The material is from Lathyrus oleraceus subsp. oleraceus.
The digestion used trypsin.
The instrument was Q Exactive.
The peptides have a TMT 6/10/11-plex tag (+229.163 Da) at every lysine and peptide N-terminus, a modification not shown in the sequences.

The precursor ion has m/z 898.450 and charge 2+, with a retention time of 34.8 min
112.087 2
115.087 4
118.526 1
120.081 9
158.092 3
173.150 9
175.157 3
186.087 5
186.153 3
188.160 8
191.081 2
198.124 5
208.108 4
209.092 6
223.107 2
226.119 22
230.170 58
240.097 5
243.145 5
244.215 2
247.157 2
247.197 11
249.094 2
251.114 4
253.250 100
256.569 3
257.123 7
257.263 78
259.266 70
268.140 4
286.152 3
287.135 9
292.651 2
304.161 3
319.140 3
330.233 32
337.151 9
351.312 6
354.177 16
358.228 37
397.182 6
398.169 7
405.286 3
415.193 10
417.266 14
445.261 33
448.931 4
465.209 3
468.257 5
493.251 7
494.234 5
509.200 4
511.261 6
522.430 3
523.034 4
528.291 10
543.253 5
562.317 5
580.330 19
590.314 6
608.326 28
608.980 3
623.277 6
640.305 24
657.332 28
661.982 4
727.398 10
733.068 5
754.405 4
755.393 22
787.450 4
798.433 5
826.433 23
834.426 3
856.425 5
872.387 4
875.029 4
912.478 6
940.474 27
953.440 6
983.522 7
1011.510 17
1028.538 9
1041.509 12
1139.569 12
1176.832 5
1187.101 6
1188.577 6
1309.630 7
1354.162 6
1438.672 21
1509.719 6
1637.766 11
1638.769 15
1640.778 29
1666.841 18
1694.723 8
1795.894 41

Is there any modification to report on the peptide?
No, none to report.

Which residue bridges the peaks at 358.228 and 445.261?
With a residue mass of 87.032, serine (S) matches the gap of 87.033.

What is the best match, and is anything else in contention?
{"QSYFANAQPQQRE": "99%"}

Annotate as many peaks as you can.
imm R-NH3 (112.087), imm F (120.081), whole tag (230.170), int(ANA) (257.123), y2-H2O (286.152), y2-NH3 (287.135), y2 (304.161), a1 (330.233), int(QPQ) (354.177), b1 (358.228), int(SYF) (398.169), y3-NH3 (415.193), a2 (417.266), b2 (445.261), y4-NH3 (543.253), a3 (580.330), b3-H2O (590.314), b3 (608.326), y5-NH3 (640.305), y5 (657.332), a4 (727.398), b4 (755.393), a5 (798.433), b5 (826.433), y7 (856.425), a6 (912.478), b6 (940.474), y8-NH3 (953.440), a7 (983.522), b7 (1011.510), y9 (1041.509), b8 (1139.569), y10 (1188.577), y12 (1438.672), prec (1795.894)

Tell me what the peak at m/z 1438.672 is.
Assignment for m/z 1438.672: y12, i.e. the last 12 residues (SYFANAQPQQRE), charge 1+.

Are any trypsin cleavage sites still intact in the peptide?
Missed after R12; count 1.